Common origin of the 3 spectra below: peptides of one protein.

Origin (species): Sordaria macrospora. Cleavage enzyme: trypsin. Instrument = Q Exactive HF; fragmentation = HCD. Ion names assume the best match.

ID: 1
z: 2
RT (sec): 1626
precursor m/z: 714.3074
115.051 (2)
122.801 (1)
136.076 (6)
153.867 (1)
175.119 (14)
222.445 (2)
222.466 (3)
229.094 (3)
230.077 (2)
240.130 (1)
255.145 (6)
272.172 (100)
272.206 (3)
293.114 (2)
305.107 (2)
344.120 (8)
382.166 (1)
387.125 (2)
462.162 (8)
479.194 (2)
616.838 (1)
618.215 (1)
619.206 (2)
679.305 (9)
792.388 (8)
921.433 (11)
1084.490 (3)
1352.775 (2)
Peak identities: 115.051 b2; 136.076 imm. Y; 175.119 y1; 229.094 b3; 230.077 internal-ND; 255.145 y2-NH3; 272.172 y2; 293.114 internal-YE; 344.120 b4; 618.215 b6-H2O; 619.206 b6-NH3; 679.305 y5; 792.388 y6; 921.433 y7; 1084.490 y8
Candidate peptides:
* GGNDYEIYEDPR (firm)

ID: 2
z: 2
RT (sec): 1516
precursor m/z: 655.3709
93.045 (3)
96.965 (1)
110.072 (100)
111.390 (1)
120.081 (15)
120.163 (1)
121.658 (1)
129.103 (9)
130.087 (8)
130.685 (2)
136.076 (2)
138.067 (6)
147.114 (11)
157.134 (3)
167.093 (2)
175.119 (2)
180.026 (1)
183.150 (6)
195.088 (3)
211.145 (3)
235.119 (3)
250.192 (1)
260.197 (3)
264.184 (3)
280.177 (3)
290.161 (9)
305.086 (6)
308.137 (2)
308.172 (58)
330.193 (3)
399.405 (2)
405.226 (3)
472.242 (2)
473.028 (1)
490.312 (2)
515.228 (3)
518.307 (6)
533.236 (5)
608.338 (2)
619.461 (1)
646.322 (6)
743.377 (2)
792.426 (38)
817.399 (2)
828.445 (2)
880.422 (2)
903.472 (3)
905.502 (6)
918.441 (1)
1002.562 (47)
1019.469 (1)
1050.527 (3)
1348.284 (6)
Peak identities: 110.072 imm. H; 120.081 imm. F; 129.103 y1-H2O; 130.087 y1-NH3; 147.114 y1; 167.093 internal-GH-CO; 183.150 internal-PL-CO; 195.088 internal-GH; 211.145 internal-PL; 235.119 internal-HP; 260.197 y2; 280.177 a3; 290.161 b3-H2O; 308.172 b3; 405.226 b4; 490.312 a5; 518.307 b5; 533.236 internal-PSNSF; 608.338 y5; 646.322 internal-PSNSFI; 792.426 y7; 903.472 b9; 905.502 y8; 1002.562 y9; 1050.527 b10
Candidate peptides:
* LGHPLPSNSFIK (firm)

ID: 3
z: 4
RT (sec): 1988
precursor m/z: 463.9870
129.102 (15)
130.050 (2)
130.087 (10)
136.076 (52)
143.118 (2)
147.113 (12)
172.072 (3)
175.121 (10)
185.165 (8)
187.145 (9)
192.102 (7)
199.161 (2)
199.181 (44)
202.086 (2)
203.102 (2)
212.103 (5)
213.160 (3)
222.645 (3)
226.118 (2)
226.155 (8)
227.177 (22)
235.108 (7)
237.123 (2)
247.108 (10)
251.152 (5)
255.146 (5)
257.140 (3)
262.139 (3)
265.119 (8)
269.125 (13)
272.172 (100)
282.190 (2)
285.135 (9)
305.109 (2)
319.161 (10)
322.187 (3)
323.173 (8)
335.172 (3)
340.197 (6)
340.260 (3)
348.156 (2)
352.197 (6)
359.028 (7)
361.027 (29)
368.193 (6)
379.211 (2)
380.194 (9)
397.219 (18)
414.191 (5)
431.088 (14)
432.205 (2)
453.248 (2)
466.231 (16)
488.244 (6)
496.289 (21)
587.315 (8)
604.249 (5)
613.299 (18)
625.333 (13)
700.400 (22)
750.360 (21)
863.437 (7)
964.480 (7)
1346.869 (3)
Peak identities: 129.102 y1-H2O; 130.087 y1-NH3; 136.076 imm. Y; 147.113 y1; 226.155 b2; 262.139 y2; 269.125 internal-PNG; 319.161 y3; 322.187 b3-H2O; 323.173 b3-NH3; 340.197 b3; 352.197 internal-TIH; 368.193 internal-PNGV; 379.211 b4-H2O; 380.194 b4-NH3; 397.219 b4; 432.205 internal-HFF; 453.248 internal-TTIH; 466.231 y4; 496.289 b5; 613.299 y5; 625.333 b6; 750.360 y6; 863.437 y7; 964.480 y8
Candidate peptides:
* KPNGVEYTTIHFFGDK (firm)

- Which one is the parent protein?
  Phosphomannomutase (SMACR_00611, A0A8S8ZKK7).

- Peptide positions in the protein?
  LGHPLPSNSFIK (91-102), KPNGVEYTTIHFFGDK (215-230), GGNDYEIYEDPR (234-245).

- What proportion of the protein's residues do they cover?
  Coverage 15% (40/267 residues).